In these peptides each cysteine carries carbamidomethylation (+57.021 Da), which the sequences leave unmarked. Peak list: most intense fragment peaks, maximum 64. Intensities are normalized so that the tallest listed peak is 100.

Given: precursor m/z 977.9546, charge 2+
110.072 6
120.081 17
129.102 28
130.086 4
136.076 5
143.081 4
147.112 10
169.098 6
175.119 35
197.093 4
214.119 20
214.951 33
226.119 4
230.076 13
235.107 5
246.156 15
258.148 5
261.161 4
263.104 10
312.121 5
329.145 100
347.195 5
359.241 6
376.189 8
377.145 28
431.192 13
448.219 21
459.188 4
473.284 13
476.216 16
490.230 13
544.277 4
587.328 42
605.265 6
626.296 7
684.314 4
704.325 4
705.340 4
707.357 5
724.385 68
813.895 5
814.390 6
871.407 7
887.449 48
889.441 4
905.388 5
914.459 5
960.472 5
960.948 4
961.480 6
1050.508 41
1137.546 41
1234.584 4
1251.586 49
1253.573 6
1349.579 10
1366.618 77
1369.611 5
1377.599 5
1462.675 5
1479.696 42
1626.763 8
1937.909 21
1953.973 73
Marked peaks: imm(H) at 110.072, imm(F) at 120.081, imm(Y) at 136.076, y1 at 175.119, b2-NH3 at 197.093, b2 at 214.119, ND internal at 230.076, DF-CO internal at 235.107, y2 at 246.156, FL internal at 261.161, DF internal at 263.104, b3-NH3 at 312.121, b3 at 329.145, y3 at 359.241, DFL internal at 376.189, NDF internal at 377.145, a4 at 448.219, b4-NH3 at 459.188, y4 at 473.284, b4 at 476.216, NDFL internal at 490.230, y5 at 587.328, y10++ at 626.296, b6 at 704.325, y6-NH3 at 707.357, y6 at 724.385, y13++ at 813.895, y13++ M+1 at 814.390, y14++ at 871.407, y7 at 887.449, y8 at 1050.508, y9 at 1137.546, y10 at 1251.586, y11-NH3 at 1349.579, y11 at 1366.618, y12-NH3 at 1462.675, y12 at 1479.696, y13 at 1626.763
Leading candidate: VNDFLDNSYYHNNLAR
Confidence in the match: firm
Modifications: none
Elemental formula: C86H123N25O28
Calculated monoisotopic mass: 1953.8969 Da
Precursor mass error: -1.2 ppm
Explained intensity: 75%
Source protein: Peroxidase (LOC100844881, I1HMS9)
Location: 263-278
Protein's organism: Brachypodium distachyon
Residues whose order the peaks leave open: V1-N2

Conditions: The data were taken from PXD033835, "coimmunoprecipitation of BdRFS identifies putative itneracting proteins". The sample under study is from Brachypodium distachyon. Sample conditions: material: leaf; health: healthy; extract: co-immunoprecipitation eluate, in-gel trypsin digest. Cleavage enzyme: trypsin. Measured on Q Exactive HF. Peaks come from MaxQuant's processed lists, in which most multiply charged fragments are given as 1+.